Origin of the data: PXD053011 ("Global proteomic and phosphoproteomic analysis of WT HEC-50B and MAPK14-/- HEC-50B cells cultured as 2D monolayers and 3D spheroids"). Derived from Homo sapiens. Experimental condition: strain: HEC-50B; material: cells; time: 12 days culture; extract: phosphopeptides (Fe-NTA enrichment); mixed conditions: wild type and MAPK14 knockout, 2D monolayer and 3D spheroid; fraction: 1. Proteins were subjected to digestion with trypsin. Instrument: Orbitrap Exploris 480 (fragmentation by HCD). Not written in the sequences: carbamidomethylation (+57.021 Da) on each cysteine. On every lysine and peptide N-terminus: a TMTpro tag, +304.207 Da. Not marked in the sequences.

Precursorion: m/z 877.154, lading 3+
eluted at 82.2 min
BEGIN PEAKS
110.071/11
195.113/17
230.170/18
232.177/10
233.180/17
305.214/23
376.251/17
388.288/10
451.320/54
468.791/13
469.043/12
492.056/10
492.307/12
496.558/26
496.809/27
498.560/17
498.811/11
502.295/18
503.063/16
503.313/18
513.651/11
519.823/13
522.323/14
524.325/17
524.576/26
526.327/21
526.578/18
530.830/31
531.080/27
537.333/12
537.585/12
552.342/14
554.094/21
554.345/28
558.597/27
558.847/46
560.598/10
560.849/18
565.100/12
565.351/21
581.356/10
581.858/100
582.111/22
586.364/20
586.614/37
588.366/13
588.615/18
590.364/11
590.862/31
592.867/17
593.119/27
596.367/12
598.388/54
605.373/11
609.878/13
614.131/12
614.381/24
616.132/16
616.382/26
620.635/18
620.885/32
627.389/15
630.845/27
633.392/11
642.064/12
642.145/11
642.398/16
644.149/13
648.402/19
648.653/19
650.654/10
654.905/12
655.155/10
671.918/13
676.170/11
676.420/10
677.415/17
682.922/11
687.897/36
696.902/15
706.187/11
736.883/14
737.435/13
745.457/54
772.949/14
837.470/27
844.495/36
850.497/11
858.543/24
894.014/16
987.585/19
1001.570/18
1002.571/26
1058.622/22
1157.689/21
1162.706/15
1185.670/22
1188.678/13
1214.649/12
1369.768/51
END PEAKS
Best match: AGS(+79.97)LKDPDVAELFFK
Match confidence: 0.99
PTMs: phosphorylation on S3
Calculated monoisotopic mass: 2628.4386 Da
Matched intensity: 33%
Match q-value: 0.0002
Order taken from the database: G2-D6, P7-D8
Matched peaks:
- intact tag, 305.214
- b1+, 376.251
- y1+, 451.320
- b3-H3PO4+, 502.295
- y2-NH3+, 581.356
- b6-H3PO4++, 581.858
- y2+, 598.388
- b6++, 630.845
- b8-H3PO4++, 687.897
- b8++, 736.883
- b9-H3PO4++, 737.435
- y3+, 745.457
- b10-H3PO4++, 772.949
- b11-H3PO4++, 837.470
- p-H3PO4+++, 844.495
- y4+, 858.543
- b12-H3PO4++, 894.014
- y5+, 987.585
- y6+, 1058.622
- y7+, 1157.689
- b6-H3PO4+, 1162.706
- y9+, 1369.768